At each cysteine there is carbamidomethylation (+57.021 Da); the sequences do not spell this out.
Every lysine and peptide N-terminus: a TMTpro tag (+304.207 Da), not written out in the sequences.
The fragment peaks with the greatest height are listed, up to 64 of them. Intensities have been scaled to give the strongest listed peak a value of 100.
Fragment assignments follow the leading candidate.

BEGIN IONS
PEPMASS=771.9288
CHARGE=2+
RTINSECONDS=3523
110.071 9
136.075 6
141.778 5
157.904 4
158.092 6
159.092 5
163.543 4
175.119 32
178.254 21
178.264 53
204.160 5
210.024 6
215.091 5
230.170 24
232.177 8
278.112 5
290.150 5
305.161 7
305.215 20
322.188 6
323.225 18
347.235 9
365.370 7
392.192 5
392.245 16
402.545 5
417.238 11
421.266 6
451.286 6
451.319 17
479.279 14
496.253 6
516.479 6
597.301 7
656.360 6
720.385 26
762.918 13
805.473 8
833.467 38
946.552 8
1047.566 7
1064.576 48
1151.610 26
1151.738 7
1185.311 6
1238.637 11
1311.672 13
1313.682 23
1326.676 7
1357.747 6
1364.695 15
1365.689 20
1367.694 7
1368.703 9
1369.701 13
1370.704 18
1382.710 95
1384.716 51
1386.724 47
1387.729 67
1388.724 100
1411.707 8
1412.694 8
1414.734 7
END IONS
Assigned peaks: 1064.576 -> y(10), 833.467 -> b(6), 175.119 -> y(1), 720.385 -> b(5), 1151.610 -> y(11), 305.215 -> cleaved tag, 392.245 -> b(1), 479.279 -> b(2), 762.918 -> precursor-H2O++, 946.552 -> b(7), 805.473 -> a(6), 305.161 -> y(2)-NH3, 597.301 -> y(5), 496.253 -> y(4), 322.188 -> y(2), 158.092 -> y(1)-NH3, 451.286 -> a(2), 392.192 -> y(3)-NH3
Call: SSPSGLLTSSFR
P(correct): 0.99
Modifications: only the fixed ones
Molecular formula: C61[13C]7H112N16[15N]2O22
Explained intensity: 27%
From protein: FH1/FH2 domain-containing protein 3 (Fhod3, Q76LL6)
Protein positions: 587-598
Precursor neutral mass: 1541.843 Da
Residues the ladder does not order: P3-G5

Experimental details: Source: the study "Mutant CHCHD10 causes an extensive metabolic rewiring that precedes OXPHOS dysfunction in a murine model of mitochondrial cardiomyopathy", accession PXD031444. This one is from Mus musculus. The study asks how mutant CHCHD10 drives metabolic rewiring and the mitochondrial integrated stress response in the heart before bioenergetic failure. Heart tissue from CHCHD10 knock-in mutant mice and wild-type controls was profiled by proteomics. Sample conditions: material: heart. Digestion was done with trypsin. Instrument = Orbitrap Fusion Lumos; fragmentation = HCD.